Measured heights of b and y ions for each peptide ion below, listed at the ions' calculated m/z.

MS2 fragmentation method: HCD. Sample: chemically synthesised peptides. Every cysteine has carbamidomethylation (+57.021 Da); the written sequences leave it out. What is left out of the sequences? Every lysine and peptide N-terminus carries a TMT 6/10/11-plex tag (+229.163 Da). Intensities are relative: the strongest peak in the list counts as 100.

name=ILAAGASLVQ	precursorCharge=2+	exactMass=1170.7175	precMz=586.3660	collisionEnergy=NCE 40
mass;RA;ion
147.076;97;y1
246.145;32;y2
343.254;38;b1
456.338;40;b2
527.375;67;b3
598.413;60;b4
655.434;77;b5
726.471;65;b6
813.503;100;b7
926.587;7;b8
1025.656;1;b9
//

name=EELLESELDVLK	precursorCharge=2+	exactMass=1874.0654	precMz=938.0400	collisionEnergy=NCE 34
mass;RA;ion
359.213;38;b1
376.276;100;y1
488.255;69;b2
489.360;54;y2
588.428;96;y3
601.339;69;b3
703.455;28;y4
714.424;57;b4
816.539;29;y5
843.466;61;b5
930.498;19;b6
945.582;15;y6
1032.614;40;y7
1059.541;27;b7
1161.656;27;y8
1172.625;13;b8
1274.740;19;y9
1287.652;42;b9
1386.720;15;b10
1387.825;13;y10
1499.804;7;b11
1516.867;7;y11
//

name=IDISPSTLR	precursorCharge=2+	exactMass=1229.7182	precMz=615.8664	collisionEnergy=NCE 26
mass;RA;ion
175.119;54;y1
288.203;3;y2
343.254;33;b1
458.281;100;b2
571.365;19;b3
573.336;13;y5
658.397;40;b4
660.367;22;y6
755.450;2;b5
773.452;100;y7
842.482;11;b6
888.479;52;y8
943.530;26;b7
1056.614;29;b8
//

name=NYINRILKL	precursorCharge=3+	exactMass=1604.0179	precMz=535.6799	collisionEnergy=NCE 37
mass;RA;ion
132.102;6;y1
344.213;42;b1
436.318;10;y5^2
445.756;71;b5^2
489.360;100;y2
493.340;9;y6^2
507.276;98;b2
549.882;13;y7^2
558.840;12;b7^2
602.444;98;y3
620.361;60;b3
631.413;21;y8^2
734.403;17;b4
1116.673;2;b7
//

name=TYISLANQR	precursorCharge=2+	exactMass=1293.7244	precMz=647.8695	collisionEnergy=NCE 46
mass;RA;ion
175.119;92;y1
303.178;16;y2
331.218;75;b1
417.220;8;y3
488.258;13;y4
494.281;100;b2
601.342;8;y5
607.365;58;b3
688.374;18;y6
694.397;88;b4
801.458;8;y7
807.481;18;b5
878.518;7;b6
964.521;10;y8
//

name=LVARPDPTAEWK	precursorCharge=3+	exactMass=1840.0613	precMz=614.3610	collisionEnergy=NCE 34
mass;RA;ion
335.234;3;b4^2
343.254;1;b1
376.276;3;y1
441.274;100;b6^2
562.355;4;y2
640.364;1;b10^2
691.398;2;y3
762.435;1;y4
960.535;13;y6
//

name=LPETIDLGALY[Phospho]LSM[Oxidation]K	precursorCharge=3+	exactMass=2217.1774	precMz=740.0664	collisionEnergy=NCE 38
mass;RA;ion
343.254;43;b1
376.276;90;y1
523.311;25;y2
540.274;9;y6^2
569.350;29;b3
610.343;67;y3
670.397;40;b4
723.427;39;y4
783.481;18;b5
898.508;100;b6
966.457;30;y5
1011.592;14;b7
1068.614;29;b8
1079.541;12;y6
1139.651;44;b9
//

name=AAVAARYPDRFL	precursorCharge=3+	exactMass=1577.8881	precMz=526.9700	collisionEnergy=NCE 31
mass;RA;ion
132.102;12;y1
279.170;12;y2
301.207;4;b1
324.179;8;y5^2
372.244;12;b2
385.248;46;b6^2
405.711;8;y6^2
435.271;46;y3
466.779;15;b7^2
471.313;31;b3
542.350;31;b4
550.298;4;y4
572.819;100;b9^2
613.387;12;b5
639.851;12;y11^2
647.351;62;y5
810.414;38;y6
//

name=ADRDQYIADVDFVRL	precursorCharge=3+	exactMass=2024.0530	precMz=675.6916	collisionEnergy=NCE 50
mass;RA;ion
132.102;9;y1
286.671;21;b3^2
288.203;25;y2
301.207;40;b1
344.185;90;b4^2
387.271;10;y3
408.214;37;b5^2
416.234;96;b2
467.753;3;y8^2
489.746;43;b6^2
534.340;66;y4
546.288;27;b7^2
572.335;9;b3
581.806;20;b8^2
639.320;100;b9^2
649.367;9;y5
687.362;56;b4
746.367;14;b11^2
748.435;21;y6
815.421;10;b5
934.499;21;y8
978.484;10;b6
1277.632;8;b9
//

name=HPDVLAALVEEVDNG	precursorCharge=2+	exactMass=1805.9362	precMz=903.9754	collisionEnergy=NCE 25
mass;RA;ion
305.109;4;y3
367.229;10;b1
404.178;4;y4
467.271;59;b7^2
523.813;69;b8^2
533.220;9;y5
573.348;43;b9^2
637.869;57;b10^2
662.263;9;y6
678.377;6;b4
702.390;100;b11^2
751.924;19;b12^2
761.331;5;y7
791.461;10;b5
809.438;37;b13^2
862.498;14;b6
866.459;23;b14^2
933.536;24;b7
1046.620;36;b8
1145.688;32;b9
1274.731;12;b10
1403.773;9;b11
//

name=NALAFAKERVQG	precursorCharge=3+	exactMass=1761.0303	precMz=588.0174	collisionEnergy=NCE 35
mass;RA;ion
344.213;17;b1
415.250;33;b2
459.267;17;y4
528.334;33;b3
582.340;50;y8^2
587.871;100;b7^2
599.371;50;b4
652.392;17;b8^2
709.919;17;y11^2
//